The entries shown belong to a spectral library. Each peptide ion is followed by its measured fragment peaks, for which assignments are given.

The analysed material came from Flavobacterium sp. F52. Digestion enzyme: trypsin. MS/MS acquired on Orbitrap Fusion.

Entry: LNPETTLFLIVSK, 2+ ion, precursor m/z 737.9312
pk 227.103 2 = int PE
pk 228.135 6 = b2
pk 261.124 2
pk 285.154 11
pk 328.147 3 = int PET
pk 333.212 5 = y3
pk 338.219 2
pk 339.202 15
pk 356.228 8
pk 366.213 8
pk 367.196 6
pk 374.206 3
pk 374.243 2 = int LFL
pk 384.222 14
pk 411.184 2
pk 437.201 2 = b4-NH3
pk 446.296 4 = y4
pk 454.224 1 = b4
pk 473.276 2
pk 521.307 5
pk 542.280 3 = int PETTL
pk 546.823 15
pk 547.325 15
pk 547.839 2
pk 555.278 2 = b5
pk 559.380 4 = y5
pk 572.340 3
pk 606.351 2
pk 615.355 16 = y11-H2O^2
pk 620.377 5
pk 621.284 2
pk 624.363 100 = y11^2
pk 627.315 1
pk 639.291 1 = b6-NH3
pk 655.353 1
pk 664.363 2
pk 672.872 3 = y12-NH3^2
pk 681.386 8 = y12^2
pk 689.348 3 = int PETTLF
pk 690.343 2
pk 706.450 13 = y6
pk 719.439 13
pk 720.416 2
pk 720.421 3
pk 720.901 1
pk 721.410 3
pk 729.426 28
pk 729.927 30
pk 758.420 2
pk 802.431 5
pk 819.530 9 = y7
pk 832.522 6
pk 874.499 3
pk 915.511 5
pk 919.951 4
pk 920.577 7 = y8
pk 969.477 1
pk 995.585 1
pk 1021.627 17 = y9
pk 1030.549 1
pk 1092.640 36
pk 1150.666 4 = y10
pk 1247.723 12 = y11
pk 1248.725 13 = y11 iso1
Match probability: 85%
Not ruled out: LNPETTLFIIVSK 5%

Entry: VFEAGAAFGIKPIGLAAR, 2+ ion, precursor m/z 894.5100
pk 246.159 10 = y2
pk 284.196 11 = int IGL
pk 300.169 10 = y3-NH3
pk 314.147 10
pk 327.204 9
pk 329.142 13 = int EAGA
pk 376.185 45 = b3
pk 388.160 9
pk 410.204 22
pk 419.244 11
pk 426.311 9
pk 428.217 16
pk 430.234 10
pk 446.228 15
pk 447.224 16 = b4
pk 457.203 11
pk 489.287 26
pk 490.268 9
pk 500.230 10
pk 504.231 9
pk 520.256 13
pk 523.333 10
pk 530.258 24
pk 544.272 12
pk 547.250 37
pk 547.292 30
pk 571.853 13 = y11^2
pk 572.354 25
pk 575.280 27 = b6
pk 576.281 33
pk 583.345 16 = y6-NH3
pk 601.289 9
pk 602.296 10
pk 607.369 59 = y12^2
pk 607.879 12
pk 628.304 10 = b7-H2O
pk 642.890 11 = y13^2
pk 643.398 12
pk 644.400 16
pk 646.314 45 = b7
pk 671.404 69 = y14^2
pk 697.434 100 = y7
pk 706.922 55 = y15^2
pk 749.366 13
pk 771.439 73 = y16^2
pk 771.944 78 = b16^2
pk 776.375 12
pk 793.384 50 = b8
pk 825.529 99 = y8
pk 844.969 21 = y17^2
pk 845.486 42
pk 850.491 12
pk 862.475 9
pk 869.432 10
pk 885.505 32 = precursor-H2O^2
pk 892.734 10
pk 896.468 31
pk 897.169 12
pk 938.608 23 = y9
pk 963.495 28 = b10
pk 995.636 91 = y10
pk 1142.696 32 = y11
pk 1213.740 23 = y12
pk 1341.792 12 = y14
Match probability: 99%

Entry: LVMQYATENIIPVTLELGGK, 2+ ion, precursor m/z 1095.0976
pk 260.109 3
pk 261.157 3 = y3
pk 331.205 2
pk 361.224 3
pk 372.196 2
pk 374.240 9 = y4
pk 472.258 16 = b4
pk 503.280 16 = y5
pk 558.290 3
pk 577.239 3
pk 578.306 2
pk 591.297 4
pk 593.269 5
pk 595.324 2
pk 607.328 5 = a5
pk 616.365 6 = y6
pk 618.293 4 = b5-NH3
pk 635.323 18 = b5
pk 680.368 2
pk 689.326 3 = b6-NH3
pk 690.341 4
pk 692.318 5
pk 697.484 2
pk 706.359 20 = b6
pk 707.354 6
pk 717.412 9 = y7
pk 717.465 3
pk 737.349 4
pk 789.394 5 = b7-H2O
pk 799.882 2
pk 805.416 3
pk 807.405 7 = b7
pk 837.374 2
pk 847.403 2
pk 859.481 3 = y16^2
pk 868.399 2
pk 913.531 100 = y9
pk 918.404 2
pk 918.444 4 = b8-H2O
pk 923.488 4 = y17^2
pk 924.002 8
pk 936.438 3 = b8
pk 937.445 5
pk 971.050 2
pk 989.019 4 = y18^2
pk 989.525 8 = y18^2 iso1
pk 1003.457 3
pk 1026.614 14 = y10
pk 1027.619 17 = y10 iso1
pk 1032.472 2 = b9-H2O
pk 1050.495 4 = b9
pk 1051.544 2
pk 1086.091 9 = precursor-H2O^2
pk 1086.588 18 = precursor-NH3^2
pk 1091.089 2
pk 1097.050 5
pk 1098.087 2
pk 1098.122 4
pk 1098.138 3
pk 1106.116 5
pk 1163.573 11 = b10
pk 1253.732 3 = y12
pk 1254.734 4 = y12 iso1
pk 1276.663 7 = b11
Match probability: 99%

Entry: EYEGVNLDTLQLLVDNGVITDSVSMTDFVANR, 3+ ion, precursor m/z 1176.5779
pk 289.165 14 = y2
pk 360.198 66 = y3
pk 422.152 7 = b3
pk 459.265 47 = y4
pk 479.178 10 = b4
pk 498.252 11
pk 499.259 13
pk 500.252 8
pk 539.277 7
pk 550.247 8 = a5
pk 560.232 11 = b5-H2O
pk 578.242 21 = b5
pk 598.318 7
pk 600.302 9
pk 606.330 18 = y5
pk 688.341 11
pk 692.278 6 = b6
pk 721.361 45 = y6
pk 721.831 22 = y13^2
pk 744.880 26
pk 778.373 10 = y14^2
pk 778.872 24
pk 785.405 8
pk 794.417 16
pk 794.930 10
pk 802.357 9
pk 805.371 30 = b7
pk 822.406 73 = y7
pk 884.415 17
pk 913.433 14 = y17^2
pk 920.394 8 = b8
pk 937.461 61
pk 953.448 33 = y8
pk 962.939 10
pk 970.951 27 = y18^2
pk 972.448 11
pk 973.009 8
pk 977.989 11
pk 986.993 52
pk 1020.481 35 = y19^2
pk 1022.443 7
pk 1023.466 7 = y9-NH3
pk 1040.482 100 = y9
pk 1043.537 26
pk 1044.036 42
pk 1077.029 40 = y20^2
pk 1095.065 12
pk 1099.479 7
pk 1133.576 8 = y21^2
pk 1134.567 21
pk 1143.562 10
pk 1151.562 12
pk 1165.572 16
pk 1170.582 10 = precursor-H2O^3
pk 1170.904 28 = precursor-NH3^3
pk 1179.096 8
pk 1195.592 13
pk 1197.600 21 = y22^2
pk 1226.582 15 = y11
pk 1228.110 6
pk 1235.621 8
pk 1236.118 27
pk 1288.633 7
pk 1342.620 10
Match probability: 99%

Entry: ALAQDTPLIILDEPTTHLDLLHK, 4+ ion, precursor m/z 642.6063
pk 284.172 14 = y2
pk 284.190 9
pk 397.254 9 = y3
pk 416.180 6
pk 427.222 8
pk 471.238 6
pk 511.254 6
pk 511.609 7
pk 518.807 5
pk 529.263 6
pk 539.314 6
pk 539.806 5
pk 548.972 8 = y14^3
pk 578.824 10 = y10-H2O^2
pk 582.259 7
pk 582.279 8 = b6-H2O
pk 587.831 82 = y10^2
pk 596.814 5
pk 600.296 36 = b6
pk 611.336 6
pk 620.772 12
pk 626.315 6
pk 627.317 7
pk 635.382 9
pk 637.325 7
pk 646.321 9
pk 652.353 24 = y11^2
pk 656.702 8 = y17^3
pk 668.356 11
pk 671.365 7
pk 693.357 7
pk 697.349 10 = b7
pk 700.857 12 = y12-H2O^2
pk 701.356 17 = y12-NH3^2
pk 709.864 78 = y12^2
pk 710.364 78 = y12^2 iso1
pk 738.448 14 = y6
pk 739.398 5
pk 757.401 8 = y13-H2O^2
pk 758.406 11
pk 758.923 12
pk 765.409 13
pk 765.419 10
pk 766.404 81 = y13^2
pk 766.905 100 = y13^2 iso1
pk 782.449 9
pk 792.421 13 = b8-H2O
pk 795.369 5
pk 810.434 67 = b8
pk 813.949 10 = y14-H2O^2
pk 822.949 65 = y14^2
pk 840.876 15
pk 852.475 6
pk 873.922 6
pk 875.512 12 = y7
pk 877.512 8
pk 879.491 25 = y15^2
pk 905.503 10 = b9-H2O
pk 907.370 5
pk 923.518 36 = b9
pk 976.547 12 = y8
pk 984.551 15 = y17^2
pk 985.066 17
pk 1174.650 8 = y10
Match probability: 99%